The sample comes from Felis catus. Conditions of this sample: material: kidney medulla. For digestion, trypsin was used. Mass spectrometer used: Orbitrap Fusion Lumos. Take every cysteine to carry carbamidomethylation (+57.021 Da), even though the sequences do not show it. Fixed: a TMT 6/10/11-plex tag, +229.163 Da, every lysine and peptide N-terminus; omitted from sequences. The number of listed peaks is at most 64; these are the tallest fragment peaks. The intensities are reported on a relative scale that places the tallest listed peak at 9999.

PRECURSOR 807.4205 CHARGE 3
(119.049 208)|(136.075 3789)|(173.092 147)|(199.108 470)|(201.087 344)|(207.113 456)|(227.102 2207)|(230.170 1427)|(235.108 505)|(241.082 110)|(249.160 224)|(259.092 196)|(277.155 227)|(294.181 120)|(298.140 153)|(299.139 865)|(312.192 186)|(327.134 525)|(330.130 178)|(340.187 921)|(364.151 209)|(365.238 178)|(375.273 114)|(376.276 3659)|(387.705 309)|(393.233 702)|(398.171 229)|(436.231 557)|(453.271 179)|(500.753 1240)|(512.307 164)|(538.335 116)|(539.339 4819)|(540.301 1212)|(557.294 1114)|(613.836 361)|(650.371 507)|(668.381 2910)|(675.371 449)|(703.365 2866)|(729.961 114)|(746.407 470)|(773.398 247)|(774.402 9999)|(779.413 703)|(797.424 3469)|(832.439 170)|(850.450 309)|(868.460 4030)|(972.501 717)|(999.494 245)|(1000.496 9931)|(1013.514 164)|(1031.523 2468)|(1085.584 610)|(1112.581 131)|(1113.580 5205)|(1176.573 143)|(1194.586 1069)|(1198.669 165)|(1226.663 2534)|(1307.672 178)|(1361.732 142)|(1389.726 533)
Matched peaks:
376.276 → y1
539.339 → y2
668.381 → y3
797.424 → y4
868.460 → y5
1031.523 → y6
1194.586 → y7
1307.672 → y8
393.233 → b1
540.301 → b2
703.365 → b3
774.402 → b4
1000.496 → b6
1113.580 → b7
1226.663 → b8
1389.726 → b9
650.371 → y3-H2O
779.413 → y4-H2O
850.450 → y5-H2O
1013.514 → y6-H2O
1176.573 → y7-H2O
365.238 → a1
512.307 → a2
675.371 → a3
746.407 → a4
972.501 → a6
1085.584 → a7
1198.669 → a8
1361.732 → a9
173.092 → internal AE-CO
199.108 → internal PE-CO
201.087 → internal AE
207.113 → internal YA-CO
227.102 → internal PE
235.108 → internal YA
241.082 → internal EE-H2O
249.160 → internal LY-CO
259.092 → internal EE
277.155 → internal LY
298.140 → internal APE
299.139 → internal YY-CO
327.134 → internal YY
330.130 → internal AEE
340.187 → internal PEL
364.151 → internal YAE
398.171 → internal YYA
453.271 → internal PELL
136.075 → immonium Y
230.170 → cleaved tag
Top hit: YFYAPELLYYAEEYK
Estimated confidence: firm
PTMs: only the fixed ones
Calculated mass: 2419.2393 Da
Precursor mass error: +0.1 ppm
Bond coverage: 13 of 14
Termini: one end was not made by the enzyme